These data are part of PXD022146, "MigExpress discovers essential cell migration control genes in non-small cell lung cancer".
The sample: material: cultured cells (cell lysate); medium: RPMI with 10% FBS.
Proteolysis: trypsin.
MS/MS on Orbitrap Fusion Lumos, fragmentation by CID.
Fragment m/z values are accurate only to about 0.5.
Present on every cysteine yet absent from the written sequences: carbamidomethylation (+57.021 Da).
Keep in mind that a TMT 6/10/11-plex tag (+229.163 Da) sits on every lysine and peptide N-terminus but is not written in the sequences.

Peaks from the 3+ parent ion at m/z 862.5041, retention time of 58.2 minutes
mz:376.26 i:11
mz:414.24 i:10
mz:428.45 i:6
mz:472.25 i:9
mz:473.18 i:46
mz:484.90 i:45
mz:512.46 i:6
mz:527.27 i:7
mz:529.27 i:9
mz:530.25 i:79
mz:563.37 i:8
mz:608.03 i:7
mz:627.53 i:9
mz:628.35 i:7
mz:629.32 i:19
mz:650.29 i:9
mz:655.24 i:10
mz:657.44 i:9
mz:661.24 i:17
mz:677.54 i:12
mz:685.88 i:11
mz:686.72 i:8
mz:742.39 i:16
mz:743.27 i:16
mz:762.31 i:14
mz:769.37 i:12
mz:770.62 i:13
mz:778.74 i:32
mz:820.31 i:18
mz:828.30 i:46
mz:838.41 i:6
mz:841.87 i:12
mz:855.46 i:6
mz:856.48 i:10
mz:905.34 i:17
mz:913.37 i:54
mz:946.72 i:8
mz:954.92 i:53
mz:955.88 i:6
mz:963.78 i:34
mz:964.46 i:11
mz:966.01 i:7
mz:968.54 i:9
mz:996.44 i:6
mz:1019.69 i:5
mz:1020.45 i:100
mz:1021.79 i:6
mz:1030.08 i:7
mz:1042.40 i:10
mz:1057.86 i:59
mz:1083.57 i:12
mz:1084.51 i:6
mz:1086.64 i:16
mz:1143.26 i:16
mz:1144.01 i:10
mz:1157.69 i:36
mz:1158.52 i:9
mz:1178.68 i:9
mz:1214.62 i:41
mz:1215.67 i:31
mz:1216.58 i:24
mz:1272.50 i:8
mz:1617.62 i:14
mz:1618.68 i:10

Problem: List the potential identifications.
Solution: AILQNSWTEVMDLILKPR (very high)

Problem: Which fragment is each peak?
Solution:
414.24  b2
484.90  y6^2
527.27  b3
608.03  y8^2
629.32  y3
655.24  b4
657.44  y9^2
677.54  b10-H2O^2
742.39  y4
762.31  y17^3
769.37  b5
855.46  y5
913.37  b14-H2O^2
966.01  y14^2
968.54  y6
1030.08  y15^2
1042.40  b7
1083.57  y7
1084.51  y7 M+1
1086.64  y16^2
1143.26  y17^2
1157.69  b16^2
1214.62  y8
1215.67  y8 M+1
1272.50  b9
1617.62  b12
1618.68  b12 M+1

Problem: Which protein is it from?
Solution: Pseudouridylate synthase 7 homolog (PUS7, Q96PZ0), residues 393 to 410.

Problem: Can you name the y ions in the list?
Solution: y3, y4, y5, y6, y7, y8, y9, y14, y15, y16 and y17.